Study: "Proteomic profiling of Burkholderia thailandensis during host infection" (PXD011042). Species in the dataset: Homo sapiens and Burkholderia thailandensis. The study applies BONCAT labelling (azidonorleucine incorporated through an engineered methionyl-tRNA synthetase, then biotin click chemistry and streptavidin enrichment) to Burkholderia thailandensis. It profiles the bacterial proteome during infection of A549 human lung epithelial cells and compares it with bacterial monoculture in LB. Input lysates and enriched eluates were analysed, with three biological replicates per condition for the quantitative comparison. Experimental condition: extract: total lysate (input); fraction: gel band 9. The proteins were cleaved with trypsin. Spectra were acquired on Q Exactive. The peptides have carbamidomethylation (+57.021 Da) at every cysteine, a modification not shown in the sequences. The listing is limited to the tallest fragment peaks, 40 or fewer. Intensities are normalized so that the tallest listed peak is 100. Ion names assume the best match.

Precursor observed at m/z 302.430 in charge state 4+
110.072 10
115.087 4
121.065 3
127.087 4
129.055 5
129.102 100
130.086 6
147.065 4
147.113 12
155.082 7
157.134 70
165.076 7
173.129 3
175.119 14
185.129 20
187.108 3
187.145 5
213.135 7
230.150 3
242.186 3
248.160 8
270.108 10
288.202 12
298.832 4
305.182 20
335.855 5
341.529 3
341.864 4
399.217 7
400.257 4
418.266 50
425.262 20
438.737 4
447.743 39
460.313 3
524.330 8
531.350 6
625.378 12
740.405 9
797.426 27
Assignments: 175.12 y_1 +R; 288.20 y_2 +L; 425.26 y_3 +H; 213.14 y_3 2+; 524.33 y_4 +V; 625.38 y_5 +T; 740.41 y_6 +D; 797.43 y_7 +G; 399.22 y_7 2+; 447.74 y_8 2+ +P; 298.83 y_8 3+; 341.53 y_9 3+ +K; 185.13 b_2 +AI; 438.74 y_8-H2O 2+; 157.13 a_2; 127.09 int PG-CO; 155.08 int PG; 242.19 int IK; 270.11 int PGD; 110.07 immonium H
Candidate: AIKPGDTVHLR - 99%
Modified residues: none
Elemental formula: C53H91N17O15
Theoretical neutral mass: 1205.6881 Da
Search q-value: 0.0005
From protein: Copper chaperone PCu(A)C (C7S16_1504, A0AAW9D1D1)
Position in protein: 116-126
Observed mass: 1205.691 Da
Stretches of unproven order: A1-I2